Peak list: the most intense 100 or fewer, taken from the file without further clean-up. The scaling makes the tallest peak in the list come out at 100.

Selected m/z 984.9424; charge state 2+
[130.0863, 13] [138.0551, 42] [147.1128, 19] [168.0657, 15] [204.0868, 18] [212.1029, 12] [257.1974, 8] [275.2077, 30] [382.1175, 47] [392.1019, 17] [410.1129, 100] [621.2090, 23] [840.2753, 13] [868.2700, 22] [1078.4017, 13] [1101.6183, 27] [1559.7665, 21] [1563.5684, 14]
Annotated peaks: y1-NH3 130.0863 | y1 147.1128 | internal PN 212.1029 | y2-H2O 257.1974 | y2 275.2077 | a3 382.1175 | b3-H2O 392.1019 | b3 410.1129 | b5 621.2090 | a7 840.2753 | b7 868.2700 | b9 1078.4017 | y10 1101.6183 | y14 1559.7665
Top hit: C[Pyro-carbamidomethyl]EHPNSC[Carbamidomethyl]PLSAEESIKK (0.40) or something unlisted (0.60)
Neutral mass: 1967.870 Da

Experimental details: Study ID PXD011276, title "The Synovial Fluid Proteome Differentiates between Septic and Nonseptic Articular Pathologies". Organism(s): Equus caballus. Sample conditions: material: synovial fluid; health: healthy; collection: post mortem, abattoir; extract: ProteoMiner low-abundance protein enrichment, on-bead tryptic digest. Digest: trypsin. The instrument in this experiment was Q Exactive.